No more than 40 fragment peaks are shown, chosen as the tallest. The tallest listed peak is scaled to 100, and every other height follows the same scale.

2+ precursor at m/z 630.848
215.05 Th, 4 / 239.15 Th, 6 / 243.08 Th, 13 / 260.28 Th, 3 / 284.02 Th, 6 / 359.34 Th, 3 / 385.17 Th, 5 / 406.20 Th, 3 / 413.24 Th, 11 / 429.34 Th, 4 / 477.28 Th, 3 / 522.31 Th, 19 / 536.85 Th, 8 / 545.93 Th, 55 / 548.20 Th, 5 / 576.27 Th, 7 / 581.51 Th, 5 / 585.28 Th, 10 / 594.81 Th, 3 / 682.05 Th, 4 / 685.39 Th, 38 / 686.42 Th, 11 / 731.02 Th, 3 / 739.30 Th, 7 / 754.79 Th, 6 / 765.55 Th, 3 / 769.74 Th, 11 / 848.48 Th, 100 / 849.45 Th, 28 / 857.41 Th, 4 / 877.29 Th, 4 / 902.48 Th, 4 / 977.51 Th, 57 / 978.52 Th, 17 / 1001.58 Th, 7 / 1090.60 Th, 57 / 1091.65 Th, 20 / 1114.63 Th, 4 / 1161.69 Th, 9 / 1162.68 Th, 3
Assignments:
y6	848.48
y8	1090.60
y7	977.51
y8^2	545.93
y5	685.39
y6 iso1	849.45
y8 iso1	1091.65
y4	522.31
y7 iso1	978.52
y2-NH3	243.08
y5 iso1	686.42
b4	413.24
y9	1161.69
y8-H2O^2	536.85
b5	576.27
b6	739.30
b8	1001.58
y9^2	581.51
a4	385.17
b9	1114.63
b7	902.48
y2	260.28
y3	359.34
y9 iso1	1162.68
Ranked matches:
  VALEYYYVLK (prob. 99%)
Mods: none; Theoretical neutral mass: 1259.6802 Da; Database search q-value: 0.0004; Protein match: DUF1410 domain-containing protein (mhp447, Q600K8); Location: 195-204; Taxon: Mesomycoplasma hyopneumoniae; Residues whose order the peaks leave open: none

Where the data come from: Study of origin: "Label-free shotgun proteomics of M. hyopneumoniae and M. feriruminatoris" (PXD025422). Species listed for the study: Mesomycoplasma hyopneumoniae 232 and Mycoplasma feriruminatoris. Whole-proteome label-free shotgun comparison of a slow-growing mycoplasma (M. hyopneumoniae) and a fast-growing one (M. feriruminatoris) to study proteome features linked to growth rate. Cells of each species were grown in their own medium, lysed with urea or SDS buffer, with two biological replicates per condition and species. Sample details: strain: 232; material: cells; medium: Hayflick medium without glucose with 0.5% sodium pyruvate; time: 48 h growth. Digestion of the proteins employed trypsin. Instrument: LTQ Orbitrap Velos (fragmentation by CID). Expect fragment mass errors of up to 0.5 m/z.